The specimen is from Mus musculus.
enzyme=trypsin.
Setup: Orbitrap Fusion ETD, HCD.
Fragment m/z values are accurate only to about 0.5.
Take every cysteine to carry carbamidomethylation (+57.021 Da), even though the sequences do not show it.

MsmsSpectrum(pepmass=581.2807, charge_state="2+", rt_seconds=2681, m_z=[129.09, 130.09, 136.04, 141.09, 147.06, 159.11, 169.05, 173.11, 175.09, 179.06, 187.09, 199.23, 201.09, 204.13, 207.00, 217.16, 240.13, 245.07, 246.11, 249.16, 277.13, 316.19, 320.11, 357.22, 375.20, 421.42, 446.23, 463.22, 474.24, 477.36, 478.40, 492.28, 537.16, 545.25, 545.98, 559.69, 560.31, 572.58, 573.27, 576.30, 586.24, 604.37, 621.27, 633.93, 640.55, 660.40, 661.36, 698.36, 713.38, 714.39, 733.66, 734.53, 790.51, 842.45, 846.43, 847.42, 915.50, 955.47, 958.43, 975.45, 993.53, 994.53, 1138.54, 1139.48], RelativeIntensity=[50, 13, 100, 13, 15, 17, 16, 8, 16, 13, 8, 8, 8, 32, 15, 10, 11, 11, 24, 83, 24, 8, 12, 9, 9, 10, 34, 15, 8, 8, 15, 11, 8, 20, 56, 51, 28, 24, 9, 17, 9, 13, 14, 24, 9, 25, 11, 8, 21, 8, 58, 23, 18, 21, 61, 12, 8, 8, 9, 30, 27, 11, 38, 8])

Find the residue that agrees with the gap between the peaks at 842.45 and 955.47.
A difference of 113.02 is observed; it matches leucine or isoleucine (L/I), residue mass 113.08.

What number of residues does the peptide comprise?
A total of 10 residues.

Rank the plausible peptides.
[Carbamyl]-YLEHLSGDGK
Est. probability: 0.85
Also possible: nothing close

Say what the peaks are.
129.09: y1-H2O+
136.04: imm Y
147.06: y1+
179.06: a1+
187.09: y2-NH3+
204.13: y2+
207.00: b1+
320.11: b2+
357.22: y7++
463.22: y5+
478.40: y9++
572.58: p-H2O++
576.30: y6+
586.24: b4+
713.38: y7+
714.39: y7+ iso1
842.45: y8+
955.47: y9+
958.43: b8+

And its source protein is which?
ATP-dependent 6-phosphofructokinase, platelet type (Pfkp, Q9WUA3), residues 15 to 24.